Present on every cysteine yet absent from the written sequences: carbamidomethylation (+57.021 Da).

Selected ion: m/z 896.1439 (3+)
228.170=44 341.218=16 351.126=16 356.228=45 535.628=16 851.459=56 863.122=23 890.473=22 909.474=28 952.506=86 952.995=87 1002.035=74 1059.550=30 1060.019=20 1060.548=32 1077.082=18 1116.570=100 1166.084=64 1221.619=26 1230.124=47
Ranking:
1) VKQVNDVSDSQVMVTDDRVIIAVR [0.90]
Molecular formula: C113H196N34O39S
Calculated mass: 2685.4120 Da
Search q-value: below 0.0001
Protein's organism: Bacillus atrophaeus
Neutral mass: 2685.410 Da
Marked peaks: 228.170 = b2, 356.228 = b3, 851.459 = y15^2, 863.122 = y23^3, 890.473 = precursor-17^3, 952.506 = y17^2, 1002.035 = y18^2, 1059.550 = y19^2, 1116.570 = y20^2, 1166.084 = y21^2, 1221.619 = y22-17^2, 1230.124 = y22^2

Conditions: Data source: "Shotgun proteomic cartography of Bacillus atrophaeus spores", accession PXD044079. Biological source: Bacillus atrophaeus ATCC 9372. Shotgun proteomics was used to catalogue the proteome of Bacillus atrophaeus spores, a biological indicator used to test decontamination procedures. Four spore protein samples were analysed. The sample: strain: ATCC 9372; material: spores; extract: SDS-PAGE single band, trypsin digest. The peptides result from digestion with trypsin. Source instrument: Q Exactive HF.